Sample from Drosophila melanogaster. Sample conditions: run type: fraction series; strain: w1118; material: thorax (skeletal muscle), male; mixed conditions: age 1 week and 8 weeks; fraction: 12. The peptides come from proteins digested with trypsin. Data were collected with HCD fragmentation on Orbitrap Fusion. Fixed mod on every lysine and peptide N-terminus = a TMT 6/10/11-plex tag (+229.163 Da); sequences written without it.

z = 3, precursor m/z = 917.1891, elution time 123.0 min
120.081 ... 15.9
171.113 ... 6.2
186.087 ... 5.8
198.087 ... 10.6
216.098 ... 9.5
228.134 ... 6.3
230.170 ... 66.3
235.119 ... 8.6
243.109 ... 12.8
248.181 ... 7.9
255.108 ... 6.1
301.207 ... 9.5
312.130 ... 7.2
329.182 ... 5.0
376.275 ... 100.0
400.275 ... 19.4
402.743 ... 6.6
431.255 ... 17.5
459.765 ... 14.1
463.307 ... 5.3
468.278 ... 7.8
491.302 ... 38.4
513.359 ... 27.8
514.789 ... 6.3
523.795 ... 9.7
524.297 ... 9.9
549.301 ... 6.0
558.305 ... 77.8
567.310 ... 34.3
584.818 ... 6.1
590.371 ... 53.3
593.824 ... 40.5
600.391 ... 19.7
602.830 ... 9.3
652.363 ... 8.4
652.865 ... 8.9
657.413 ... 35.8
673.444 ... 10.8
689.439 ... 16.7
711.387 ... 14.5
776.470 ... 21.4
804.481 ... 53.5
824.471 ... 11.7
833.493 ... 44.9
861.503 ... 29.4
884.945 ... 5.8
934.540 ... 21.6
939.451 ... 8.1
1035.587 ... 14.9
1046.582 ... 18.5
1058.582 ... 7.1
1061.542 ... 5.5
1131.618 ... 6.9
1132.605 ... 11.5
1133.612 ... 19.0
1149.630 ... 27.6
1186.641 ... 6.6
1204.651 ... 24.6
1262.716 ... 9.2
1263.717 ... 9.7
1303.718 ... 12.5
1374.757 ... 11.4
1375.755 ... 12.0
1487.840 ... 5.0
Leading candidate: AVLSGFGGQSAVALINTTGSVVDK - confident, 99%
Precursor mass error: +1.0 ppm; Bonds covered: 22 of 23
Peak annotations: 120.081: immonium F; 171.113: AV internal; 186.087: GQ internal; 198.087: QS-H2O internal; 216.098: QS internal; 228.134: IN internal; 230.170: intact tag; 243.109: GGQ internal; 301.207: b1; 329.182: INT internal; 376.275: y1; 400.275: b2; 491.302: y2; 513.359: b3; 590.371: y3; 600.391: b4; 657.413: b5; 689.439: y4; 776.470: y5; 804.481: b6; 833.493: y6; 861.503: b7; 934.540: y7; 1035.587: y8; 1046.582: b9; 1131.618: y9-H2O; 1132.605: y9-NH3; 1133.612: b10; 1149.630: y9; 1186.641: b11-H2O; 1204.651: b11; 1262.716: y10; 1263.717: y10 isotope; 1303.718: b12; 1374.757: b13; 1375.755: b13 isotope; 1487.840: b14